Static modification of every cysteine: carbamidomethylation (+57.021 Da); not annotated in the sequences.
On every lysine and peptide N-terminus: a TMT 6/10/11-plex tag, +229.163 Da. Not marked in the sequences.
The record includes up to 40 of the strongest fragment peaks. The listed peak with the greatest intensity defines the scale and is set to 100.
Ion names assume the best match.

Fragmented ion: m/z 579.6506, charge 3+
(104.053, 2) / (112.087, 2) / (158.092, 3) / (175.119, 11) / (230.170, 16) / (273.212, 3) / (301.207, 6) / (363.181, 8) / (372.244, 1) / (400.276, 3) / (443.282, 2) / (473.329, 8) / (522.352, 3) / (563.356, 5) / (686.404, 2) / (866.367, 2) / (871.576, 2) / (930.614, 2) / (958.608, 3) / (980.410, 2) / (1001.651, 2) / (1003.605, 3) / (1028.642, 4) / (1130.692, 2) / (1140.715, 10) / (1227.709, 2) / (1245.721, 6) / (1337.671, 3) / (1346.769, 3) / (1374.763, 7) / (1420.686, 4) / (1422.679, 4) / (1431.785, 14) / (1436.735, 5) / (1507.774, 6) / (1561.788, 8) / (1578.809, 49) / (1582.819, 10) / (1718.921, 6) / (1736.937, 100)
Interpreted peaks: 175.119 (y1), 363.181 (y3), 866.367 (y8), 980.410 (y9), 1337.671 (y10), 1436.735 (y11), 301.207 (b1), 400.276 (b2), 871.576 (b4), 958.608 (b5), 1245.721 (b8), 1374.763 (b9), 1431.785 (b10), 158.092 (y1-NH3), 1227.709 (b8-H2O), 273.212 (a1), 930.614 (a5), 1346.769 (a9), 1736.937 (precursor), 104.053 (M immonium), 112.087 (R-NH3 immonium), 230.170 (tag ion)
Match: AVKNSAESEGMR 99%
Modifications: only the fixed ones | Chemical formula: C66[13C]8H127N19[15N]2O24S | Protein: Xaa-Pro aminopeptidase 1 (XPNPEP1, Q9NQW7) | Neutral mass: 1735.930 Da | Residues whose order the peaks leave open: A6-S8

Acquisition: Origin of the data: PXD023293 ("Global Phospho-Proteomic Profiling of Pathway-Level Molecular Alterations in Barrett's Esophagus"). Taxon: Homo sapiens. The sample: material: esophageal biopsy; multiplexed: Barrett's esophagus, paired adjacent normal and non-Barrett's control biopsies. Digestion protease: trypsin. These spectra were measured on Q Exactive HF-X. Charge deconvolution was applied to those fragments whose charge was readable.